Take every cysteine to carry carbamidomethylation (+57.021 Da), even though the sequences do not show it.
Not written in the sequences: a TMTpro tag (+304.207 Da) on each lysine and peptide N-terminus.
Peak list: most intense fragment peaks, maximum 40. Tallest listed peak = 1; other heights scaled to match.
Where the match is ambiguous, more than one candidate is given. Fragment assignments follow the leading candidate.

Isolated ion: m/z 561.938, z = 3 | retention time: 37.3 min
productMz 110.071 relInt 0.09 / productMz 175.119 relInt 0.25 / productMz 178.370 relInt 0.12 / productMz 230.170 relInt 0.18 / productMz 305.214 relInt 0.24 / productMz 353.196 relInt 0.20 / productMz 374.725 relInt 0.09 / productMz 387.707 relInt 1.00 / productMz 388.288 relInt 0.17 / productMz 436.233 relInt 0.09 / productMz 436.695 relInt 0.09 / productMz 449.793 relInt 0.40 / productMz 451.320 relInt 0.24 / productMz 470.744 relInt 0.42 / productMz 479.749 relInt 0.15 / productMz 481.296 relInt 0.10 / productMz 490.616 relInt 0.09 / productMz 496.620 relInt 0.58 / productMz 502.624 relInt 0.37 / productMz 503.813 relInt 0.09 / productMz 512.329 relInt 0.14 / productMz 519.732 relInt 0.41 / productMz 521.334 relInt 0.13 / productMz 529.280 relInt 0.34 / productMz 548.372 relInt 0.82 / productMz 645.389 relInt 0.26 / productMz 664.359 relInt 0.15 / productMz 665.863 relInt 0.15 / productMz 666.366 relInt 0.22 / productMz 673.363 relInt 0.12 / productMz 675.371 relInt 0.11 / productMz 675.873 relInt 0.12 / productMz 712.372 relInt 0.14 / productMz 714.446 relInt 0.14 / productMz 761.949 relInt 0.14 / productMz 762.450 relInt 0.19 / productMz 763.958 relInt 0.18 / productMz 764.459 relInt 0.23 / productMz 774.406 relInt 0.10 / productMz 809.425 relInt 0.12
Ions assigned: 451.320 y1, 548.372 y2, 353.196 b3^2+, 436.695 b4^2+, 714.446 y4-98, 774.406 b4-98, 387.707 b4-98^2+, 436.233 b5-98^2+, 519.732 b6-98^2+, 529.280 p-98^3+, 305.214 whole tag
Likeliest peptide: ERDS(ph)PS(ph)PK
Certainty: 99%
PTMs: phosphorylation on S4 and phosphorylation on S6 | Bonds covered: 4 of 7 | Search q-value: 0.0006 | Taxon: Mus musculus

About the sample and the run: The material is from Mus musculus. Peptides were generated by digestion with trypsin. Tandem mass spectra were obtained on Orbitrap Fusion Lumos by means of HCD fragmentation.